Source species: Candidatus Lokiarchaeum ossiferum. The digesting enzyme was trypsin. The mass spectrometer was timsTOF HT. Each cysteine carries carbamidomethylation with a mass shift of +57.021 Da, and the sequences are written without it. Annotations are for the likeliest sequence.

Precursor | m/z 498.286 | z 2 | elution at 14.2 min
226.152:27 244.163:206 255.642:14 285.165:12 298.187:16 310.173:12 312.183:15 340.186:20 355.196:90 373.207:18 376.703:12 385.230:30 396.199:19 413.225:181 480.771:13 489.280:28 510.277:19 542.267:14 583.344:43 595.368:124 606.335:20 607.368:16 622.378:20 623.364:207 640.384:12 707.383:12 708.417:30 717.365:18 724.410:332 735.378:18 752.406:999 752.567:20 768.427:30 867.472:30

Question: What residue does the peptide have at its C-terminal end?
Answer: K (lysine).

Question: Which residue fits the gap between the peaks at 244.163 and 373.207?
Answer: Between the peaks lies a gap of 129.044, matching glutamate (E), for which the residue mass is 129.043.

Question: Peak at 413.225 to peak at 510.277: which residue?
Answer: Between the peaks lies a gap of 97.052, matching proline (P), for which the residue mass is 97.053.

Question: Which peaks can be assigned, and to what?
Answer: 244.163 is y2 +PK, 373.207 is y3 +E, 583.344 is y5 +PL, 768.427 is y7 +GQ, 285.165 is b3 +ARG, 413.225 is b4 +Q, 510.277 is b5 +P, 255.642 is b5++, 623.364 is b6 +L, 312.183 is b6++, 752.406 is b7 +E, 376.703 is b7++, 355.196 is y3-H2O, 396.199 is b4-NH3, 606.335 is b6-NH3, 735.378 is b7-NH3, 385.230 is a4, 595.368 is a6, 724.410 is a7, 489.280 is prec-H2O++, 340.186 is int PLE

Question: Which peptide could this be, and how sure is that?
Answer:
1. ARGQPLEPK (99%)

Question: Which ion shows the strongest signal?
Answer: m/z 752.406 is b7: the first 7 residues (ARGQPLE), charge 1+.

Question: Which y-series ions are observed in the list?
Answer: y2, y3, y5 and y7.